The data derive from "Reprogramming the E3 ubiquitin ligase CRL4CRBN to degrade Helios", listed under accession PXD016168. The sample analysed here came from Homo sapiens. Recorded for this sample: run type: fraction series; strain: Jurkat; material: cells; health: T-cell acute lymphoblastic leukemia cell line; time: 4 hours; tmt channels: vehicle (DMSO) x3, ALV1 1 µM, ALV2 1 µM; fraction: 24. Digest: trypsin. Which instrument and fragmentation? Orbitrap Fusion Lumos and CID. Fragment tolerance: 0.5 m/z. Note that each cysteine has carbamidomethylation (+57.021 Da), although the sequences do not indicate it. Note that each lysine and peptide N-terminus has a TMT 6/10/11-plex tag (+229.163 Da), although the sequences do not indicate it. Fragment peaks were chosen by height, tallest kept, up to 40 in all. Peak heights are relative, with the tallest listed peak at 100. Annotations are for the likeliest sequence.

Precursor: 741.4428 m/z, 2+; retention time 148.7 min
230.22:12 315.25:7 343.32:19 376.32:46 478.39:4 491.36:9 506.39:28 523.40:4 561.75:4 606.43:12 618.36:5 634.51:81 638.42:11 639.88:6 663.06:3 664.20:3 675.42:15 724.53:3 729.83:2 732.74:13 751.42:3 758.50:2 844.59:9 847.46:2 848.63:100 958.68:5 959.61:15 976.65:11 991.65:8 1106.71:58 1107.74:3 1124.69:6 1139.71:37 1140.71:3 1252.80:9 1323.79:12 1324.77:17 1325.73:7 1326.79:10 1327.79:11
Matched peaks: 376.32 = y1+; 491.36 = y2+; 638.42 = y3+; 751.42 = y4+; 848.63 = y5+; 976.65 = y6+; 1139.71 = y7+; 343.32 = b1+; 506.39 = b2+; 634.51 = b3+; 844.59 = b5+; 991.65 = b6+; 1106.71 = b7+; 958.68 = y6-H2O+; 959.61 = y6-NH3+; 315.25 = a1+; 478.39 = a2+; 606.43 = a3+; 732.74 = precursor-H2O++; 1107.74 = b7+ iso1; 1140.71 = y7+ iso1
Putative IDs:
  LYQPLFDK | almost certain
Calculated mass: 1480.8695 Da
Error: +1.0 ppm
Intensity explained: 78%
Bonds covered: 7 of 7
Cleavage: one end was not made by the enzyme
Order not fixed by the main ion series: none